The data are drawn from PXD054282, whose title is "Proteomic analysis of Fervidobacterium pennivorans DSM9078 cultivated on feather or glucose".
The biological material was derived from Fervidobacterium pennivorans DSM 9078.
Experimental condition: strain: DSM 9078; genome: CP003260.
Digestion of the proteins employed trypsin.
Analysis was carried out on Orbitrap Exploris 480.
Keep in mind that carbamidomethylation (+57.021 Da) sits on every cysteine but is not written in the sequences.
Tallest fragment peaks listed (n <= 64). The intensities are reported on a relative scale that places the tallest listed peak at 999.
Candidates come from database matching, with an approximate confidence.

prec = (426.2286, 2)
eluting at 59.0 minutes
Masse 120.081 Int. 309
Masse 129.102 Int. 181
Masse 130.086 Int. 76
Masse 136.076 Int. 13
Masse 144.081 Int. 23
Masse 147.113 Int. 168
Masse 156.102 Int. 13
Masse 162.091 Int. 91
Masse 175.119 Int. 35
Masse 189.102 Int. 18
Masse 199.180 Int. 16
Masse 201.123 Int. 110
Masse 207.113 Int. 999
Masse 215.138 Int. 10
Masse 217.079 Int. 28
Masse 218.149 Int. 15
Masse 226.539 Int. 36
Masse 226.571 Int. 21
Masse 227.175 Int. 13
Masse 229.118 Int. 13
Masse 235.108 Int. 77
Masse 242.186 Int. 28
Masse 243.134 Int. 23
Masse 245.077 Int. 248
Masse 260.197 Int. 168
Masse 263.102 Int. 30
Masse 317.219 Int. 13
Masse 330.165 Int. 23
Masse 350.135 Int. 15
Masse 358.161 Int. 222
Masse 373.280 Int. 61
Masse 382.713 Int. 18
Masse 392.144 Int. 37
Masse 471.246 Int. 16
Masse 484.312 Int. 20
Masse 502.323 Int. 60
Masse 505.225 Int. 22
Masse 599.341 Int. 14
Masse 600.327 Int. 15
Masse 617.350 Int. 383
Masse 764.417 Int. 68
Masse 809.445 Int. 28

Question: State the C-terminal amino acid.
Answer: Lysine, written K.

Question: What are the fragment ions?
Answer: y1 +K 147.113; y2 +L 260.197; y3 +L 373.280; y4 +E 502.323; y5 +D 617.350; y6 +F 764.417; y6++ 382.713; b2 +SF 235.108; b3 +D 350.135; y1-H2O 129.102; y1-NH3 130.086; y2-H2O 242.186; y4-H2O 484.312; y5-H2O 599.341; y5-NH3 600.327; a2 207.113; int. LL-CO 199.180; int. EL-CO 215.138; int. LL 227.175; int. EL 243.134; int. DE 245.077; int. FD 263.102; int. DEL 358.161; int. FDE 392.144; int. DELL 471.246; imm F 120.081

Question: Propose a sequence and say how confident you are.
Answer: SFDELLK
Confidence: 99%

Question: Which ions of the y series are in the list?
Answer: y1, y2, y3, y4, y5 and y6.

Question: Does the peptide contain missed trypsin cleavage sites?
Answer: Missed cleavages: none.

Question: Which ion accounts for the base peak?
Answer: mz=207.113; ion=a2; description=the first 2 residues (SF), charge 1+, minus CO